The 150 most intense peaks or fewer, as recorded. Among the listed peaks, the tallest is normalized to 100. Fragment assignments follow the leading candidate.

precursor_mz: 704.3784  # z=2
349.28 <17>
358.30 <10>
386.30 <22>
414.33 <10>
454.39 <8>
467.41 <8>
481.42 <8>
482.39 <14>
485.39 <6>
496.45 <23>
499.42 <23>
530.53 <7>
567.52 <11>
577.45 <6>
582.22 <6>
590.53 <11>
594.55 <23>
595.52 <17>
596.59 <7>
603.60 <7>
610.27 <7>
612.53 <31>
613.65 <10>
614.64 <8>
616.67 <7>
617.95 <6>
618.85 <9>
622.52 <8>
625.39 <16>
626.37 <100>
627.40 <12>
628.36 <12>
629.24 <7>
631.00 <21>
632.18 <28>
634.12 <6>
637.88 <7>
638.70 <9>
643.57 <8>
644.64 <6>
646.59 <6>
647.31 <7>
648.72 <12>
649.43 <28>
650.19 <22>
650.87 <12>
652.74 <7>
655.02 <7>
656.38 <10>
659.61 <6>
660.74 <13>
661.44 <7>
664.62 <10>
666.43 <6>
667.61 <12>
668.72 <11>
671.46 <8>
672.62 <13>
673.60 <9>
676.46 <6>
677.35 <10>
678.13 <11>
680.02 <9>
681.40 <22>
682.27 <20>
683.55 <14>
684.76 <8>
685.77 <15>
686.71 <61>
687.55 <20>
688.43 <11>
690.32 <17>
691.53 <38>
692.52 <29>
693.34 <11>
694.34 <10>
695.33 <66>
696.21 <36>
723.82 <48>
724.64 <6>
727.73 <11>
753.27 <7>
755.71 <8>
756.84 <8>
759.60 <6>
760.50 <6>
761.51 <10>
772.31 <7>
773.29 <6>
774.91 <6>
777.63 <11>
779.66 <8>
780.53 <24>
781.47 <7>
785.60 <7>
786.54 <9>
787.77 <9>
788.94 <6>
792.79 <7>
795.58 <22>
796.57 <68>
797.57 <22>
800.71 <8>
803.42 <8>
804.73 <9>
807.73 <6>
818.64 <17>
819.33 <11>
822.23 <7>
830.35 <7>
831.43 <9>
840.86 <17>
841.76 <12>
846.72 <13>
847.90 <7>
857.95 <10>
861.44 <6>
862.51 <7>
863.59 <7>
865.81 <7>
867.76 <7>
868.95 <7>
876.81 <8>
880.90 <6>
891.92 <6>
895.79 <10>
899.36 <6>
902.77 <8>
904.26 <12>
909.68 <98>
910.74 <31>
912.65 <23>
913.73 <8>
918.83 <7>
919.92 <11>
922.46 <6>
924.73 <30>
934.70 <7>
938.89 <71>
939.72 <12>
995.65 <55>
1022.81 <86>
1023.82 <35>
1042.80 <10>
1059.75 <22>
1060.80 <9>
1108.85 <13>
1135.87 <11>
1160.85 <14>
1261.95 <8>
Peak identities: [(349.28, "y3 +TTK"), (496.45, "y4 +F"), (567.52, "y5 +A"), (796.57, "y7 +DN"), (909.68, "y8 +L"), (1022.81, "y9 +L"), (1135.87, "y10 +I"), (386.30, "b4"), (499.42, "b5 +L"), (612.53, "b6 +L"), (912.65, "b9 +DNA"), (1059.75, "b10 +F"), (481.42, "b5-H2O"), (482.39, "b5-NH3"), (594.55, "b6-H2O"), (695.33, "prec-H2O++"), (613.65, "b6 isotope"), (797.57, "y7 isotope"), (910.74, "y8 isotope"), (913.73, "b9 isotope"), (1023.82, "y9 isotope"), (1060.80, "b10 isotope")]
Top hit: SANILLDNAFTTK - 99%
Elemental formula: C62H102N16O21
Theoretical neutral mass: 1406.7405 Da
Error: +1.2 ppm
Bonds covered: 7 of 12
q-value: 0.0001
Order taken from the database: S1-N3, D7-N8, T11-K13

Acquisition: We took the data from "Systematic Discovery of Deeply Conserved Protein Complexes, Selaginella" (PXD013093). The sample was sourced from Selaginella moellendorffii. Native extract in Tris/NaCl/NP40 buffer; SEC or triple-column ion exchange (PolyWax, PolyWax, PolyCAT) HPLC fractionation; SP3 or ultrafiltration buffer exchange, reduction/alkylation, trypsin digest, C18 desalting; 75 min data-dependent LC-MS/MS on Orbitrap Fusion/Lumos. Recorded for this sample: run type: fraction series; material: green tissue; extract: native protein extract, size exclusion chromatography; fraction: SEC fraction 20. The proteins had been digested by trypsin. Tandem mass spectra were obtained on Orbitrap Fusion Lumos. Fragments were measured at unit resolution, so match them within 0.5 m/z.